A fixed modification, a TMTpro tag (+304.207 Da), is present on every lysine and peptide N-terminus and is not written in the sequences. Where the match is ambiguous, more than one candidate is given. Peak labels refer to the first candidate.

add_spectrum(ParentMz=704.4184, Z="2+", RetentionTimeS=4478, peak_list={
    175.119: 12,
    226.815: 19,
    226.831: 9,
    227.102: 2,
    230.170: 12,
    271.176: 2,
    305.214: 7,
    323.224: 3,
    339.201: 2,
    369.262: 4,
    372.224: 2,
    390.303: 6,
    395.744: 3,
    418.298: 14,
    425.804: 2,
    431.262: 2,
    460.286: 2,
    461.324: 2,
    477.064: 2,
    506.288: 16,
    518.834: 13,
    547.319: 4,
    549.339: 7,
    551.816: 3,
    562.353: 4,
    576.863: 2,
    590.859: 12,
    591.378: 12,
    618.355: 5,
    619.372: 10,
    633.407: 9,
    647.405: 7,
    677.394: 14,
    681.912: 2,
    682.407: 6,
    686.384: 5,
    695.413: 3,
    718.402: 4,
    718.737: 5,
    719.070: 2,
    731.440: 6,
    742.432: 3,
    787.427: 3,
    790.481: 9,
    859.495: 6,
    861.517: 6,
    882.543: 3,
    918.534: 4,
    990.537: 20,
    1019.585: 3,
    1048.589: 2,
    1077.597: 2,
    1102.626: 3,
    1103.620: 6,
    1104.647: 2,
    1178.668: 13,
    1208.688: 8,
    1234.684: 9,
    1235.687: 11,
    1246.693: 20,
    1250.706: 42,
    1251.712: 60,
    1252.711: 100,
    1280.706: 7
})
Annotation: y(1) +R = 175.119, y(5) = 547.319, y(6) +A = 618.355, y(7) +I = 731.440, y(8) +Q = 859.495, y(9) +M = 990.537, b(1) +L = 418.298, b(2) +M = 549.339, b(3) +Q = 677.394, b(4) +I = 790.481, b(5) +A = 861.517, b(6) +G = 918.534, b(7) +T = 1019.585, y(2)-NH3 = 271.176, y(3)-NH3 = 372.224, b(8)-H2O = 1102.626, a(1) = 390.303, precursor-H2O²⁺ = 695.413, intact tag = 305.214
Best match: LMQIAGTTLR
Certainty: almost certain
Modifications: only the fixed ones | Precursor mass error: -1.3 ppm | Matched intensity: 22% | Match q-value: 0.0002 | Precursor neutral mass: 1406.822 Da

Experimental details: The digestion used trypsin. These spectra were measured on Orbitrap Fusion Lumos.